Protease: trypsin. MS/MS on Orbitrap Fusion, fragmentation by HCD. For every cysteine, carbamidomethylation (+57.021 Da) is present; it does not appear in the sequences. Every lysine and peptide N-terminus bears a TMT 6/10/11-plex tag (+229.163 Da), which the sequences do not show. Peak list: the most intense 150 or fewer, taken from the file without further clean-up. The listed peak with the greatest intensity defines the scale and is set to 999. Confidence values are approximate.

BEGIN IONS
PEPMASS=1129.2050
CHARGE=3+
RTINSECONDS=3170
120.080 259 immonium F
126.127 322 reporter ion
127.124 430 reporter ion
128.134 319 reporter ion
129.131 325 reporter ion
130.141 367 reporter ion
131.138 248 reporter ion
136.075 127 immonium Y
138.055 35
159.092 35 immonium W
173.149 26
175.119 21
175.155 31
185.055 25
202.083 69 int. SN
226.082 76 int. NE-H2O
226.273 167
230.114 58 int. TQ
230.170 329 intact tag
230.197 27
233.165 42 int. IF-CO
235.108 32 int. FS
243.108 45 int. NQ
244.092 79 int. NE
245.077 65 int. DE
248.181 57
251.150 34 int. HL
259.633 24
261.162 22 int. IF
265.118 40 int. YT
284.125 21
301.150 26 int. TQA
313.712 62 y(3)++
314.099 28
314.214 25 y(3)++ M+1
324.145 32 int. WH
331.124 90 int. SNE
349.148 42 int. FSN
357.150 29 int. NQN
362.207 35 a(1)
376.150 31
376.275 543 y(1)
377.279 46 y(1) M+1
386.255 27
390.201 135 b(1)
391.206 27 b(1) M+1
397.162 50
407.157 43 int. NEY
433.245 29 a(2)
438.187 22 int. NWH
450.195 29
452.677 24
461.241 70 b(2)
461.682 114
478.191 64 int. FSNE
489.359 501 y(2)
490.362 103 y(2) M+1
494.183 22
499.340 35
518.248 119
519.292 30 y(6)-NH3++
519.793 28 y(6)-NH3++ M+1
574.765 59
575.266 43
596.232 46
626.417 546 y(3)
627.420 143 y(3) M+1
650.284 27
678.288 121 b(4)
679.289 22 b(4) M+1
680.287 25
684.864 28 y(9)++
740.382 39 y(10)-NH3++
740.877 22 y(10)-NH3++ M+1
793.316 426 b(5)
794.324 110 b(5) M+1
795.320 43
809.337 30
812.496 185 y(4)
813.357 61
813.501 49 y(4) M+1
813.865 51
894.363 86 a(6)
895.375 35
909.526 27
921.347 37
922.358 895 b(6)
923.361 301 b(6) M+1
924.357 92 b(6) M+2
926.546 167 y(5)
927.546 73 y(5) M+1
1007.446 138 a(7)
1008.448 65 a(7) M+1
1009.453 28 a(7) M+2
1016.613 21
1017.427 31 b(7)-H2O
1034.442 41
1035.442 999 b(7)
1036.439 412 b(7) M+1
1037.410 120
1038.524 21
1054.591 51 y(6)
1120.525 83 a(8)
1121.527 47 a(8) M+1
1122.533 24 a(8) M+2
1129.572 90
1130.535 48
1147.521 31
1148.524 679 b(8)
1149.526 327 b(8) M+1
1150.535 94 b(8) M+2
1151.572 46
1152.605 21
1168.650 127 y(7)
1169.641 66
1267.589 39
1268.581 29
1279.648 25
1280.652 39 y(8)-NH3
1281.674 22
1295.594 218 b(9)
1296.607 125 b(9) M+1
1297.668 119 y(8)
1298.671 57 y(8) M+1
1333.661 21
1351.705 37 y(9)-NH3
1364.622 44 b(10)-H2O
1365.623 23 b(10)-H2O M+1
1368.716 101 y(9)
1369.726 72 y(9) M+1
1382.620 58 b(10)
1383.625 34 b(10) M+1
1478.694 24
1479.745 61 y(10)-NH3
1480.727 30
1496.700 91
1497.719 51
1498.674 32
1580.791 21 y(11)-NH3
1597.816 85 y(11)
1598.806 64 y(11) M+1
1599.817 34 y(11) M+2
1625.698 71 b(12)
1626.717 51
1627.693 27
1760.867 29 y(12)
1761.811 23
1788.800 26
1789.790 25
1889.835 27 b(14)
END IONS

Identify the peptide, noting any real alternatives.
CAGCDELIFSNEYTQAENQNWHLK
Est. probability: 99%

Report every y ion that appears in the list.
y1, y2, y3, y4, y5, y6, y7, y8, y9, y11 and y12.